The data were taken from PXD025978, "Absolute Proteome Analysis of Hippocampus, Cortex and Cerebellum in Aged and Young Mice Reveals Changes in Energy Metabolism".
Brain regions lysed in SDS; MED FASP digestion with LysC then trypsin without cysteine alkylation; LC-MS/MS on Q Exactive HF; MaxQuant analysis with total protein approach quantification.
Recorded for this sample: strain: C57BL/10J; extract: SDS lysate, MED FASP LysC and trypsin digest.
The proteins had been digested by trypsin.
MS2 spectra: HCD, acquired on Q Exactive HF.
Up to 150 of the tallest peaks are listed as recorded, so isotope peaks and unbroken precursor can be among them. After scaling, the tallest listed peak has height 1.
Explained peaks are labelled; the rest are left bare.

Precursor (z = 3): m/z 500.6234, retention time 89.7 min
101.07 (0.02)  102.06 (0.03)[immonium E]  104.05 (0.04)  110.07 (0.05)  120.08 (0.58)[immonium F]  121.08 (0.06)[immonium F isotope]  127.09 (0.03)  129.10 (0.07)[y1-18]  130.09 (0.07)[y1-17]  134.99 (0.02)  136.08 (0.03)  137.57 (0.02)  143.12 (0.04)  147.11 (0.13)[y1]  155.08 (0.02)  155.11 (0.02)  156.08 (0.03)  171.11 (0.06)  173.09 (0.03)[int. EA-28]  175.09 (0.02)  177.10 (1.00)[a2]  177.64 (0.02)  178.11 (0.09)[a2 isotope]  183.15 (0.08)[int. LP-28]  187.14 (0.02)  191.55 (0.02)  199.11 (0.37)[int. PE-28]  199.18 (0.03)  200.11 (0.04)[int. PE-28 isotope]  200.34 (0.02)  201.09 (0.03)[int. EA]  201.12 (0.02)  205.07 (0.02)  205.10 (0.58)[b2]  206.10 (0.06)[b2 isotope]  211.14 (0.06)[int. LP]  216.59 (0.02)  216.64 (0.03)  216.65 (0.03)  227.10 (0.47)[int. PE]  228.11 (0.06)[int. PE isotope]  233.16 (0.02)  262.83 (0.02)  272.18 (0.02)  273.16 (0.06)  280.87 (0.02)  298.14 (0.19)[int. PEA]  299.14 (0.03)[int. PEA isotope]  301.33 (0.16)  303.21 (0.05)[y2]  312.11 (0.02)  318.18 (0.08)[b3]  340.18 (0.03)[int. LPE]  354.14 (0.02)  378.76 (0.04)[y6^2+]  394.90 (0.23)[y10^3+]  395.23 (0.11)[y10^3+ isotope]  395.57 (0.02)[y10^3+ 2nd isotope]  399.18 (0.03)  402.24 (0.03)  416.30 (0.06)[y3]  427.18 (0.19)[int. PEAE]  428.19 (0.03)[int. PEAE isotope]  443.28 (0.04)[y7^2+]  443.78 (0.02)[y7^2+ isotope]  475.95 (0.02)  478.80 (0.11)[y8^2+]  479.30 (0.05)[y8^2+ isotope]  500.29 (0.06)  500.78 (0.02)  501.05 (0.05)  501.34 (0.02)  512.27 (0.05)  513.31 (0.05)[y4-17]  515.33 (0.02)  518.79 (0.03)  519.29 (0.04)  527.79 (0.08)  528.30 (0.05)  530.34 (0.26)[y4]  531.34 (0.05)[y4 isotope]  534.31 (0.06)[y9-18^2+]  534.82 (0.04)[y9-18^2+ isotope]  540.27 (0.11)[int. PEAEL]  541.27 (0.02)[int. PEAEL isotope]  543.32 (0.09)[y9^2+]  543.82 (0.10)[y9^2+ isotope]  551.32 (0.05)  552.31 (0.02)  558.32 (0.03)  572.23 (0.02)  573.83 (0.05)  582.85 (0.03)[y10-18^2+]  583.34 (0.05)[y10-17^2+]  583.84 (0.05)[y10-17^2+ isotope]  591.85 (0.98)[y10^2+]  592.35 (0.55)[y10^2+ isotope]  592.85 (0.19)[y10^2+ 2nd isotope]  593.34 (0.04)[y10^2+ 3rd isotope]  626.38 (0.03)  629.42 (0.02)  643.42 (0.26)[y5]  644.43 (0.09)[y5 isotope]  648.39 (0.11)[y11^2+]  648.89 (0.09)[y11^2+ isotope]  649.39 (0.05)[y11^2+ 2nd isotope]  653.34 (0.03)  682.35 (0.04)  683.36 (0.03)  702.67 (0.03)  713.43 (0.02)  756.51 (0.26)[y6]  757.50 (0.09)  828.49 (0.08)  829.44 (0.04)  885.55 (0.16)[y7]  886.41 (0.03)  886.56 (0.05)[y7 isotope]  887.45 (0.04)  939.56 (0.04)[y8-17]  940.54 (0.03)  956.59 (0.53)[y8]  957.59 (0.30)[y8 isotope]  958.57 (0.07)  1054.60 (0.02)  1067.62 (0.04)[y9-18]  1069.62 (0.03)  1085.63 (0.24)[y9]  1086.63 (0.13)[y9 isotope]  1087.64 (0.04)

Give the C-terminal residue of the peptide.
Lysine (K).

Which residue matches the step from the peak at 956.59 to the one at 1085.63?
Measured gap 129.04 versus residue mass 129.04: a match to glutamate (E).

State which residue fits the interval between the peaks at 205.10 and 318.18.
A gap of 113.08 fits leucine or isoleucine (L/I), residue mass 113.08.

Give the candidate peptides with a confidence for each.
#1 GFLPEAELLNLRK: very strong